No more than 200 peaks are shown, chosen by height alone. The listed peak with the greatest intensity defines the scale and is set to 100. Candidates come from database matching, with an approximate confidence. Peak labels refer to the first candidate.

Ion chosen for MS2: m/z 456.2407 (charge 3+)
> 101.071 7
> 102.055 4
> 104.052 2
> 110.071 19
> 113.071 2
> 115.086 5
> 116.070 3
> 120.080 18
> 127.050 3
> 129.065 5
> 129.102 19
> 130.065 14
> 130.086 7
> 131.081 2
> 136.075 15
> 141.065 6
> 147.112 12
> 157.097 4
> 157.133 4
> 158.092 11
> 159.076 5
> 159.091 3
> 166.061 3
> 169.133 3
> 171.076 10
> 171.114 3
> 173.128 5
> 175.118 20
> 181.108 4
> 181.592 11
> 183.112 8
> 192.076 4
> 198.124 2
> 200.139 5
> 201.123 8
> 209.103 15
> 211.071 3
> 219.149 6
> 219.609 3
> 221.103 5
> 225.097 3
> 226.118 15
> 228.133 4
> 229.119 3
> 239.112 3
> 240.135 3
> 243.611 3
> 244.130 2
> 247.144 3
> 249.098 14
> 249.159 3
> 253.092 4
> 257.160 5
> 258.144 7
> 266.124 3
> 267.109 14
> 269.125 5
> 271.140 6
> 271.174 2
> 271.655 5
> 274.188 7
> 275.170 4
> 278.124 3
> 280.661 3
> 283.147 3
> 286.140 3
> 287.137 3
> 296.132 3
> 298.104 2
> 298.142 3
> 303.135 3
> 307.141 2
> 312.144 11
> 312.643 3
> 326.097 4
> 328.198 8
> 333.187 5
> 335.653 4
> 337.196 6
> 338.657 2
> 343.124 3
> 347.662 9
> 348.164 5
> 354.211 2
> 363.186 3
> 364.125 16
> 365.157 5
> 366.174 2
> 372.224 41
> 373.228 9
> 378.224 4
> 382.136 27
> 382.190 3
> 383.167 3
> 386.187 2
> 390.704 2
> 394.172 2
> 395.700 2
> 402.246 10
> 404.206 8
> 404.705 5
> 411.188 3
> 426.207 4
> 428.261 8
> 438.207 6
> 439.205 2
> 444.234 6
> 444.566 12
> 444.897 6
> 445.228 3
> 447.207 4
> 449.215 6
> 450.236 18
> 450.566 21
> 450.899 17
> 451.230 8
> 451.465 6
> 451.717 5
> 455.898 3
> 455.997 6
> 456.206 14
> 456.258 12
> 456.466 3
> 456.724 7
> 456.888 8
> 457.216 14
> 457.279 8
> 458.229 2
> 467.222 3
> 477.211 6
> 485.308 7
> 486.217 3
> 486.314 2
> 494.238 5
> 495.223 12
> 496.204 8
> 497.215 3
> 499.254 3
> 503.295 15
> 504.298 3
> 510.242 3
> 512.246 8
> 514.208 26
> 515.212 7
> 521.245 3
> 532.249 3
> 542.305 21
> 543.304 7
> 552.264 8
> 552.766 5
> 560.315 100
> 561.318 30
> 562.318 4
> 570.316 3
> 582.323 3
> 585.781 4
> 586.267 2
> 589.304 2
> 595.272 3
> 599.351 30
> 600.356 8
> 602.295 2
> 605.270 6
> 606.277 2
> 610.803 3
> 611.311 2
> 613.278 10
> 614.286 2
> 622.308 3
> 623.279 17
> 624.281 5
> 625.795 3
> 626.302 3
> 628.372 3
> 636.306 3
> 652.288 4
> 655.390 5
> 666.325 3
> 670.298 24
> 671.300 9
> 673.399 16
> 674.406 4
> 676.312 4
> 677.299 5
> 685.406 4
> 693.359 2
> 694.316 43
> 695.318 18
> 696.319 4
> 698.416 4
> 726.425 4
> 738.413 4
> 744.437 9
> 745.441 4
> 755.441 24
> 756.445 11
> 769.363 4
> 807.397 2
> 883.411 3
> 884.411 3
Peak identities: [(101.07, "Q immonium"), (102.06, "a1"), (110.07, "H immonium"), (131.08, "internal-GT-CO"), (141.07, "internal-GT-H2O"), (158.09, "y1-NH3"), (159.08, "internal-GT"), (171.11, "internal-LG"), (175.12, "y1"), (200.14, "internal-QV-CO"), (201.12, "internal-DI-CO"), (225.10, "internal-HD-CO"), (228.13, "internal-QV"), (229.12, "internal-DI"), (239.11, "a2"), (249.10, "b2-H2O"), (253.09, "internal-HD"), (257.16, "y2-NH3"), (267.11, "b2"), (269.13, "internal-GTQ-H2O"), (271.66, "y5-H2O²⁺"), (274.19, "y2"), (280.66, "y5²⁺"), (287.14, "internal-GTQ"), (303.14, "b5-H2O²⁺"), (312.14, "b5²⁺"), (312.64, "b5²⁺+i"), (328.20, "y6-H2O²⁺"), (338.66, "b6-H2O²⁺"), (347.66, "b6²⁺"), (348.16, "b6²⁺+i"), (364.13, "b3-H2O"), (382.14, "b3"), (402.25, "y3"), (404.21, "b7²⁺"), (404.71, "b7²⁺+i"), (450.24, "precursor-H2O³⁺"), (450.57, "precursor-NH3³⁺"), (450.90, "precursor-NH3³⁺+i"), (451.23, "precursor-NH3³⁺+2i"), (467.22, "a4"), (477.21, "b4-H2O"), (494.24, "internal-HDIQ"), (495.22, "b4"), (503.30, "y4"), (504.30, "y4+i"), (542.31, "y5-H2O"), (543.30, "y5-H2O+i"), (560.32, "y5"), (561.32, "y5+i"), (562.32, "y5+2i"), (605.27, "b5-H2O"), (606.28, "b5-H2O+i"), (623.28, "b5"), (624.28, "b5+i"), (655.39, "y6-H2O"), (666.33, "a6"), (673.40, "y6"), (674.41, "y6+i"), (676.31, "b6-H2O"), (694.32, "b6"), (695.32, "b6+i"), (696.32, "b6+2i"), (726.43, "y7-H2O"), (744.44, "y7"), (745.44, "y7+i"), (807.40, "b7")]
Ranking:
1. EHDIQALGTQVR, 99%
PTMs: none
Chemical formula: C57H95N19O20
Monoisotopic mass: 1365.7001 Da
Mass error: +0.1 ppm
Matched intensity: 46%
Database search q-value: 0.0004
Protein match: Spectrin beta chain, non-erythrocytic 1 (SPTBN1, Q01082)
Location: 1850-1861
Observed mass: 1365.700 Da
Residues whose order the peaks leave open: E1-H2

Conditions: This sample is of Homo sapiens origin. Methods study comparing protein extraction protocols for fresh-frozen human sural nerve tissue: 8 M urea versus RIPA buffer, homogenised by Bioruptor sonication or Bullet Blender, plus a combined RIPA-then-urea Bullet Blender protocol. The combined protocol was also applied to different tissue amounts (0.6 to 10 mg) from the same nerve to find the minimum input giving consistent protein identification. Recorded for this sample: material: sural nerve tissue, fresh frozen; extract: RIPA buffer then 8 M urea, Bullet Blender; dose: 10000 µg tissue. Cleaved with trypsin. MS/MS on Orbitrap Eclipse, fragmentation by HCD.